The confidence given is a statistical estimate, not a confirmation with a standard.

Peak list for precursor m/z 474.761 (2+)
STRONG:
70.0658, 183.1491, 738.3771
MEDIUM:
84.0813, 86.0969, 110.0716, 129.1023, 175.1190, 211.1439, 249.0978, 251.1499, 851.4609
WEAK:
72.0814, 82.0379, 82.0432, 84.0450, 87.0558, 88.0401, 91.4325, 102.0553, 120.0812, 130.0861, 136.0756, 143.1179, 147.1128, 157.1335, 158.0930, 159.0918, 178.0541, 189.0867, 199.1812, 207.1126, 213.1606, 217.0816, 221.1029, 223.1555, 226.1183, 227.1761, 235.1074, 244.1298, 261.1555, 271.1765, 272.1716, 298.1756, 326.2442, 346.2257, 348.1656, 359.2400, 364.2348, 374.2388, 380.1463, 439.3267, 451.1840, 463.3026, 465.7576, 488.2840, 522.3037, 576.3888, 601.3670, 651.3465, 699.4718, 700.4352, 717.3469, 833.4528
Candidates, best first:
- PLSEYALR [0.99]
PTMs: none
Monoisotopic mass: 947.5076 Da
Observed mass: 947.507 Da
Order not fixed by the main ion series: A6-L7
Annotation:
P immonium 70.0658
E-H2O immonium 84.0450
L/I immonium 86.0969
E immonium 102.0553
Y immonium 136.0756
y1-NH3 158.0930
y1 175.1190
a2 183.1491
internal-SE-CO 189.0867
internal-YA-CO 207.1126
b2 211.1439
internal-SE 217.0816
internal-YA 235.1074
y2-NH3 271.1765
b3 298.1756
y3 359.2400
internal-SEY 380.1463
internal-SEYA 451.1840
precursor-H2O++ 465.7576
y4 522.3037
y5 651.3465
y6 738.3771
y7-H2O 833.4528
y7 851.4609

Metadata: The sample originates from Mus musculus. Recorded for this sample: strain: B16F10; material: cells; genotype: stable expression of TurboID-MFN2; extract: streptavidin pull-down of biotinylated proteins. Digested with trypsin. Mass spectrometer: Q Exactive. Fragmentation method: HCD.